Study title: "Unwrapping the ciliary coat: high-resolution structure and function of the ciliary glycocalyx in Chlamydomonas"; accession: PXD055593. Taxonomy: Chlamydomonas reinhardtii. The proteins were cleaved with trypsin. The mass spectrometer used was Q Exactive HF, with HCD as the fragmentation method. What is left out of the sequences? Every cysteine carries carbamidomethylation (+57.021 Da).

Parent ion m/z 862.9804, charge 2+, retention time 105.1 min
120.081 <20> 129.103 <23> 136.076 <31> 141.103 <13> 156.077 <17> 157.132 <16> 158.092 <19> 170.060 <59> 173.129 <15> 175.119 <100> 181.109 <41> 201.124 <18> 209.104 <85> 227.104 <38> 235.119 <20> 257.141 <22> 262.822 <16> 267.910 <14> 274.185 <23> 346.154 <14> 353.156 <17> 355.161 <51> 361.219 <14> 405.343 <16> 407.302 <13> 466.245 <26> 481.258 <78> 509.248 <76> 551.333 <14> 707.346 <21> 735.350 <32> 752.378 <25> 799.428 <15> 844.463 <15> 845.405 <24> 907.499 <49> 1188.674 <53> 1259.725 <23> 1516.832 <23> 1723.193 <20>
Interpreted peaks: 158.092 [y1-NH3+]; 175.119 [y1+]; 181.109 [a2+]; 209.104 [b2+]; 274.185 [y2+]; 353.156 [b4+]; 466.245 [b5+]; 481.258 [y9-NH3++]; 907.499 [y8+]; 1188.674 [y11+]; 1259.725 [y12+]; 1516.832 [y15+]
Top candidate: HASGLAPLAPPVPNEVR
Conf.: 90%
Not ruled out: none found
Modified residues: none | Formula: C77H125N23O22 | Theoretical neutral mass: 1723.9370 Da | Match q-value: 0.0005 | Order taken from the database: H1-A2, S3-G4, P7-A9, P10-E15